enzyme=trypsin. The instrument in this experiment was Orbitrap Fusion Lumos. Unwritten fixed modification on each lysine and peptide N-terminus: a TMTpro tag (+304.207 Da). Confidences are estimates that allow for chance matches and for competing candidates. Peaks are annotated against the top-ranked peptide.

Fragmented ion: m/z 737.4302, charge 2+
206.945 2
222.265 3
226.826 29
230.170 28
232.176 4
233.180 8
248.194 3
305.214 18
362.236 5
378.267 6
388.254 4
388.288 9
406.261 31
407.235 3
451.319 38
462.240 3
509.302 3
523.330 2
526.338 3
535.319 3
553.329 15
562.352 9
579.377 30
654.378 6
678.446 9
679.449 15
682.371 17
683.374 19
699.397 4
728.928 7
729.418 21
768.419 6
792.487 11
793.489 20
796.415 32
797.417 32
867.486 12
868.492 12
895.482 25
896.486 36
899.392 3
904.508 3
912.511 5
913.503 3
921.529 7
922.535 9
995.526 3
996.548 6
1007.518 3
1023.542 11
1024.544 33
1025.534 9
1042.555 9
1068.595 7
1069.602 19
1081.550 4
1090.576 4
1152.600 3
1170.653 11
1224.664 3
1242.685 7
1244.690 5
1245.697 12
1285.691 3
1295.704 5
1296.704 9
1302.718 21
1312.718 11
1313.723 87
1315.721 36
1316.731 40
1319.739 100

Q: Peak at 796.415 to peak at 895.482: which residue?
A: A residue mass of 99.068, that of valine (V), matches the observed gap of 99.067.

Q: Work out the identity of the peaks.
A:
451.32,y1 +K
579.38,y2 +Q
678.45,y3 +V
792.49,y4 +N
921.53,y5 +E
1068.60,y6 +F
406.26,b1 +T
553.33,b2 +F
682.37,b3 +E
796.42,b4 +N
895.48,b5 +V
1023.54,b6 +Q
562.35,y2-NH3
904.51,y5-NH3
535.32,b2-H2O
378.27,a1
654.38,a3
768.42,a4
867.49,a5
305.21,intact tag
797.42,b4 13C
868.49,a5 13C

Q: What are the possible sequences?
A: TFENVQK 0.99

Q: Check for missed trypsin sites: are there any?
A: Zero missed sites.

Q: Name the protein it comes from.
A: UDP-N-acetylmuramate--L-alanine ligase (murC, P61676), residues 191 to 197.

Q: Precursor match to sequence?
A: The theoretical value, m/z 737.4315, yields a relative error of -1.7 ppm.

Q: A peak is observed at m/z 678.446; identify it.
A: The peak at m/z 678.446 is y3: the last 3 residues (VQK), charge 1+.